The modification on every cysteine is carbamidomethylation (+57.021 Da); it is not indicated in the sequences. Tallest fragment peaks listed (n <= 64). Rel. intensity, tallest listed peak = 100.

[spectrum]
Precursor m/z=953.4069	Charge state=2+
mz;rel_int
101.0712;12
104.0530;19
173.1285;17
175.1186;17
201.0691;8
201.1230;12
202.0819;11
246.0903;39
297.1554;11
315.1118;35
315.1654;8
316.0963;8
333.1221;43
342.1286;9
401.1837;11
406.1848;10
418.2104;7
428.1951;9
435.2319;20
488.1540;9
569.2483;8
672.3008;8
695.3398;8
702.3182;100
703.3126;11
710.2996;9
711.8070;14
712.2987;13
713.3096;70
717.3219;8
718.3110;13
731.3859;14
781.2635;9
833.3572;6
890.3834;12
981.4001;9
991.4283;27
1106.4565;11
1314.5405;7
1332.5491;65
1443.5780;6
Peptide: MNSLQPEDTGTYYCAR (confidence 99%)
Molecular formula: C79H120N22O29S2
Monoisotopic mass: 1904.8033 Da
Explained intensity: 54%
Cleavages seen: 10 of 15
Precursor neutral mass: 1904.799 Da
Residues the ladder does not order: M1-N2, L4-Q5, P6-E7, T11-Y12, C14-A15
What each peak is:
175.12	y1+
406.18	y3+
569.25	y4+
833.36	y6+
890.38	y7+
991.43	y8+
1106.46	y9+
1332.55	y11+
246.09	b2+
333.12	b3+
1314.54	y11-H2O+
1443.58	y12-NH3+
315.11	b3-H2O+
316.10	b3-NH3+
428.20	b4-H2O+
173.13	internal-SL-CO
201.12	internal-SL
202.08	internal-NS
297.16	internal-NSL-H2O
315.17	internal-NSL
342.13	internal-PED
101.07	imm. Q
104.05	imm. M

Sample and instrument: Biological source: Rattus norvegicus. Experimental condition: method: nanoLC-MS/MS, data-dependent acquisition, label-free. Digested with trypsin.